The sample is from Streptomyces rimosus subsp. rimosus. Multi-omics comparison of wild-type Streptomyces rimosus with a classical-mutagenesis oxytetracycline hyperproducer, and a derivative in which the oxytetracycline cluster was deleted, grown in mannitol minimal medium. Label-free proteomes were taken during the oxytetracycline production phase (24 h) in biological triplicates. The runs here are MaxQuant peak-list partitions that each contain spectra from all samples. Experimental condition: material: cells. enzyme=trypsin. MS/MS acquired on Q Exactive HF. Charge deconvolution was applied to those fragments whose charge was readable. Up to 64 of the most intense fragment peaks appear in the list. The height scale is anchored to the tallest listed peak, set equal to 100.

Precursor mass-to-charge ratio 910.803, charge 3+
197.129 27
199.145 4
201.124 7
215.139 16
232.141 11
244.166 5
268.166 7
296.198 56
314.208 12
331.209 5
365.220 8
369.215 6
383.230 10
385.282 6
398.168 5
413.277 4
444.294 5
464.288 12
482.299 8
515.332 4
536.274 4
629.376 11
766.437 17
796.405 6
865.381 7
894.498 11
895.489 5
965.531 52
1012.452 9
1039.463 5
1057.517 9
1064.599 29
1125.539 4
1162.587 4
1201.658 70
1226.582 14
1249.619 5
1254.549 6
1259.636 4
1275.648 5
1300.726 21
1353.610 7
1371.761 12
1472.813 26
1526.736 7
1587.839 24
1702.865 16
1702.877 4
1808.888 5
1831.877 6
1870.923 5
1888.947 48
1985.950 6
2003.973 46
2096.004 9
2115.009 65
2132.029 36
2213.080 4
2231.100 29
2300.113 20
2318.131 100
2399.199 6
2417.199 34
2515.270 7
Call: LTVVSVQDWDDTAVHVAQHNALVGR
Assignment confidence: almost certain, 99%
Competing matches: -
Calculated monoisotopic mass: 2729.3885 Da
From protein: FeS cluster assembly protein SufD (sufD, A0ABY3Z9H1)
Residues: 182-206
Protein's organism: Streptomyces rimosus
Observed mass: 2729.387 Da
Peak labels:
197.129  b2-H2O
199.145  int(VV)
201.124  int(TV)
215.139  b2
232.141  y2
296.198  b3-H2O
314.208  b3
331.209  y3
385.282  a4
413.277  b4
444.294  y4
482.299  b5-H2O
515.332  y5
629.376  y6
766.437  y7
894.498  y8
965.531  y9
1057.517  y19-H2O++
1064.599  y10
1201.658  y11
1300.726  y12
1371.761  y13
1472.813  y14
1587.839  y15
1702.865  y16
1870.923  y17-H2O
1888.947  y17
1985.950  y18-H2O
2003.973  y18
2115.009  y19-NH3
2132.029  y19
2213.080  y20-H2O
2231.100  y20
2300.113  y21-H2O
2318.131  y21
2399.199  y22-H2O
2417.199  y22